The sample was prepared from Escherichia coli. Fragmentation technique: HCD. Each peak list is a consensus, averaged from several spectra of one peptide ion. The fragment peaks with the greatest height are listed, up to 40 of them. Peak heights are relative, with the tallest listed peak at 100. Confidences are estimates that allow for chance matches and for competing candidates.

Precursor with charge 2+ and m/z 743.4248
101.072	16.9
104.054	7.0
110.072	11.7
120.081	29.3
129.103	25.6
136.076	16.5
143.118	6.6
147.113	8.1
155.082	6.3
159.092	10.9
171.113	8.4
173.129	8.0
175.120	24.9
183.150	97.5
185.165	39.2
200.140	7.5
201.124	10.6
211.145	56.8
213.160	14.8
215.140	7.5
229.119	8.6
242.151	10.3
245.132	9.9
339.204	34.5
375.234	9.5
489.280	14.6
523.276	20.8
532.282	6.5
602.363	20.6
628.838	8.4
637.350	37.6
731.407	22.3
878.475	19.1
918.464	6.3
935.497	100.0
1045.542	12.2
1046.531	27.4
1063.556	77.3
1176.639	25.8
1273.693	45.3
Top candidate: LVPLQGFELNSLR
How sure: 99%
Not ruled out: none in contention
Modified residues: none
Theoretical neutral mass: 1484.8351 Da
Share of listed intensity explained: 86%
Residues whose order the peaks leave open: L1-V2, S11-L12
Assigned peaks: y8 = 935.497 | internal-PL-CO = 183.150 | y9 = 1063.556 | internal-PL = 211.145 | y11 = 1273.693 | a2 = 185.165 | y11++ = 637.350 | internal-PLQ = 339.204 | F immonium = 120.081 | y9-NH3 = 1046.531 | y10 = 1176.639 | y1 = 175.120 | y6 = 731.407 | y9-H2O++ = 523.276 | y5 = 602.363 | y7 = 878.475 | Q immonium = 101.072 | b2 = 213.160 | y4 = 489.280 | y9-H2O = 1045.542 | internal-SL = 201.124 | internal-LQ = 242.151 | y3 = 375.234 | y11-NH3++ = 628.838 | internal-SL-CO = 173.129 | y9++ = 532.282 | y8-NH3 = 918.464